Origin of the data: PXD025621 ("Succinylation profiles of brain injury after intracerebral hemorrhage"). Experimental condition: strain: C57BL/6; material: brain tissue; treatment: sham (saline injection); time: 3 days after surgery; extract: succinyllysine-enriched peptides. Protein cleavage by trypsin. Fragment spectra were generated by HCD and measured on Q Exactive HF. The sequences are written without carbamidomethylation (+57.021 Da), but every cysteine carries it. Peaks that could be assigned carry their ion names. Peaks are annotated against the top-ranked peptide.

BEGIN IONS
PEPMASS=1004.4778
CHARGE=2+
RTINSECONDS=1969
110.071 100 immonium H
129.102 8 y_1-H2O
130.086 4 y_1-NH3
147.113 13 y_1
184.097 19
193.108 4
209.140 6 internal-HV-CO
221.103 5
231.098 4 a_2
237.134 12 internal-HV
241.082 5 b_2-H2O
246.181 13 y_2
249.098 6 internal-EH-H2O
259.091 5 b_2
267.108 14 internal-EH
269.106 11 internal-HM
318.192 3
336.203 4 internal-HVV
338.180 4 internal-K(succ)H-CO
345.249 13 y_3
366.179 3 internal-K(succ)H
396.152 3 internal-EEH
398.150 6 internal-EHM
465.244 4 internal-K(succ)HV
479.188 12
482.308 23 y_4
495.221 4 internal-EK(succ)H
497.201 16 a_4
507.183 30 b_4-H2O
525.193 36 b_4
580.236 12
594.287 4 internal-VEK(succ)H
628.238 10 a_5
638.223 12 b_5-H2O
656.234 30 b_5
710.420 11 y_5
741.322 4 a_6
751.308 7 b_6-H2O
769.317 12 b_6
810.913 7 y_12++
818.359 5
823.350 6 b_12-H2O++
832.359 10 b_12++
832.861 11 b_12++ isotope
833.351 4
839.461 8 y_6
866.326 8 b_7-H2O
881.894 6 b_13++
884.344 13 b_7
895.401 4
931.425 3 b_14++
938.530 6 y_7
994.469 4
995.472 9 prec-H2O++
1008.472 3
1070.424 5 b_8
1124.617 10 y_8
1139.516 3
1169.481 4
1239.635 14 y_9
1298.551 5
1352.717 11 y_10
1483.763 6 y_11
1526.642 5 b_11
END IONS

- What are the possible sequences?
  EEEHMIDWVEK(succ)HVVK 0.99

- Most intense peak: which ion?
  Ion: immonium H. m/z: 110.071. Corresponds to the immonium ion of histidine.